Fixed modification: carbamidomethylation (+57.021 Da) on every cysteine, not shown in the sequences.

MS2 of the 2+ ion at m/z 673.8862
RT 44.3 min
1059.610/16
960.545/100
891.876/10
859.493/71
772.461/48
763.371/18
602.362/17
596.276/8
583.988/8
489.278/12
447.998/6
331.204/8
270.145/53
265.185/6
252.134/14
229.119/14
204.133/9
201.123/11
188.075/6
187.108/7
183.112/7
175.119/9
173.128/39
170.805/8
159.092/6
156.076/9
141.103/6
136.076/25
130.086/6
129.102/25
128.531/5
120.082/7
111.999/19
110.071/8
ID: VSTVTSGIISAVGR [0.99]
Modifications: none
Molecular formula: C57H103N17O20
Matched intensity: 64%
Backbone bonds with an ion: 9 of 13
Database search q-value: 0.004
From protein: Trypsin domain/PDZ (TPE_2201, S5ZWC2)
Precursor neutral mass: 1345.758 Da
Cleavage: one end was not made by the enzyme
Order taken from the database: V1-S2, G7-I8, S10-A11, V12-G13
Peak identities: 173.128: int(TV-CO) | 175.119: y(1) | 183.112: int(TV-H2O) | 187.108: b(2) | 201.123: int(TV) | 270.145: b(3)-H2O | 331.204: y(3) | 489.278: y(5) | 602.362: y(6) | 772.461: y(8) | 859.493: y(9) | 960.545: y(10) | 1059.610: y(11)

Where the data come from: Sample details: organism: Treponema pedis; material: cell pellet. The proteins underwent trypsin digestion. Data acquired on Q Exactive.